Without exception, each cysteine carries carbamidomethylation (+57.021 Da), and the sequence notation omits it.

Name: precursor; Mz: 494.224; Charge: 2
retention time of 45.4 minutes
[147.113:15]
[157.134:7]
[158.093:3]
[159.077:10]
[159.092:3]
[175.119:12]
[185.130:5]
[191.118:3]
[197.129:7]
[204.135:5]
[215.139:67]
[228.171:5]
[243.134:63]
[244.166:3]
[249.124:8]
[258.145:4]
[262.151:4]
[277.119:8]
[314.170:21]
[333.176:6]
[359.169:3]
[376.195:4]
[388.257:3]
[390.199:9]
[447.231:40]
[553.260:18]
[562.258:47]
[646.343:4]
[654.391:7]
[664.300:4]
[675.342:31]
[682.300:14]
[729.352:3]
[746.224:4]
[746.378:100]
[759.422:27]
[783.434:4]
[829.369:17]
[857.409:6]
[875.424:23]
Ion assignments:
553.260  y5
829.369  y7
147.113  y1
682.300  y6
159.077  b2
390.199  y4
333.176  y3
664.300  y6-H2O
258.145  y2-H2O
Peptide matches: {"SAFEYGGQ(+0.98)K": 0.90}
PTMs: deamidation on Q8 | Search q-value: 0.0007 | Measured neutral mass: 986.433 Da | Stretches of unproven order: S1-A2, G7-Q8

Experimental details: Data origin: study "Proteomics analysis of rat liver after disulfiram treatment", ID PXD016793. Sample organism: Rattus norvegicus. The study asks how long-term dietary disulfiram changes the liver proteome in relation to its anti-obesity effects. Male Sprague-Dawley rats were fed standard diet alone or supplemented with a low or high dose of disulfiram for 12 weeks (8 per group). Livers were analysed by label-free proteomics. Recorded for this sample: strain: Sprague-Dawley; material: liver; treatment: disulfiram; dose: 100 mg/kg body weight; medium: standard diet; time: 12 weeks. Proteins were proteolysed with trypsin. How were the spectra acquired? On Q Exactive, using HCD.